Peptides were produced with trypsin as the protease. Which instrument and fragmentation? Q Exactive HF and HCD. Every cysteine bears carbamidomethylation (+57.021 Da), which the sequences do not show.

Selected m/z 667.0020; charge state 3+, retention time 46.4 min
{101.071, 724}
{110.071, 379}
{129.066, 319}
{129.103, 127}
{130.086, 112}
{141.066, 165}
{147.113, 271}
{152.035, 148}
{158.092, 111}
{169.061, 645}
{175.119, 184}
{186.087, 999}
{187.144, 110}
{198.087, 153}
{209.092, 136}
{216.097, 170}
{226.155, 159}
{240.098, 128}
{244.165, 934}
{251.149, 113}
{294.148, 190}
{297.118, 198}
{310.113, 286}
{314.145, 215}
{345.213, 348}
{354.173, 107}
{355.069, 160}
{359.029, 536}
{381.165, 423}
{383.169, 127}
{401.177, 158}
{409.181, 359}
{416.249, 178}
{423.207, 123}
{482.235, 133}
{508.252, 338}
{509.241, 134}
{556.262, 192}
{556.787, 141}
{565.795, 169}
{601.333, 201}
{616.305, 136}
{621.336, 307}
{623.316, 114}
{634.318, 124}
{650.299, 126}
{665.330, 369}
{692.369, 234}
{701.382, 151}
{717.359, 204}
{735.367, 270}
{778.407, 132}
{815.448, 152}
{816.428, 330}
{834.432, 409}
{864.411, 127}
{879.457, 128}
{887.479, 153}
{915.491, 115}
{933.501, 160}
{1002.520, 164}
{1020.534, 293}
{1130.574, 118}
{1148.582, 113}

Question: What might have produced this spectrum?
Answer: N(deam)GHVVIAGDGQATLGNTVM(ox)K (secure)

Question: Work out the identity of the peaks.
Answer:
m/z 101.07: Q immonium
m/z 110.07: H immonium
m/z 665.33: y6
m/z 409.18: b4
m/z 508.25: b5
m/z 621.34: b6
m/z 310.11: b3
m/z 147.11: y1
m/z 692.37: b7
m/z 294.15: y2
m/z 778.41: y7
m/z 879.46: y8
m/z 129.10: y1-H2O
m/z 864.41: b9
m/z 130.09: y1-NH3